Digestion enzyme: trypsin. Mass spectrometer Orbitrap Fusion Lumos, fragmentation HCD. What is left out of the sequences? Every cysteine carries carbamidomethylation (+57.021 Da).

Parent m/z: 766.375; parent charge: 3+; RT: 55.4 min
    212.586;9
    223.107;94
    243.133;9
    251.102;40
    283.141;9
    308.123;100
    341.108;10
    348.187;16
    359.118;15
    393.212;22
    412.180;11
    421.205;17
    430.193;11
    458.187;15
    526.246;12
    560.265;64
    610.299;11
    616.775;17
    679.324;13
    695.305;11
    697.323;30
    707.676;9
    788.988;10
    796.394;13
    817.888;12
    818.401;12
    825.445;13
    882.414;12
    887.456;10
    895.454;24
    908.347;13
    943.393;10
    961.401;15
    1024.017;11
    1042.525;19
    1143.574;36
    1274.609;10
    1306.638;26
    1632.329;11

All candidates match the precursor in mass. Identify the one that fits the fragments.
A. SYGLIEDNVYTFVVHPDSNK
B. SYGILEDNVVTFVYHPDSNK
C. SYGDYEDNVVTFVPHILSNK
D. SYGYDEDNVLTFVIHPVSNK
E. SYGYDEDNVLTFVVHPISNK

Which one? A, SYGLIEDNVYTFVVHPDSNK.

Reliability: 0.99
Interpreted peaks:
308.123 → b3
223.107 → a2
560.265 → y5
251.102 → b2
1143.574 → y10
697.323 → y6
1306.638 → y11
895.454 → y8
393.212 → a4
1042.525 → y9
421.205 → b4
348.187 → y3
359.118 → int. EDN
458.187 → int. EDNV
796.394 → y7
882.414 → y15 2+
817.888 → y14 2+
1024.017 → y18 2+
341.108 → int. EDN-H2O
243.133 → int. IE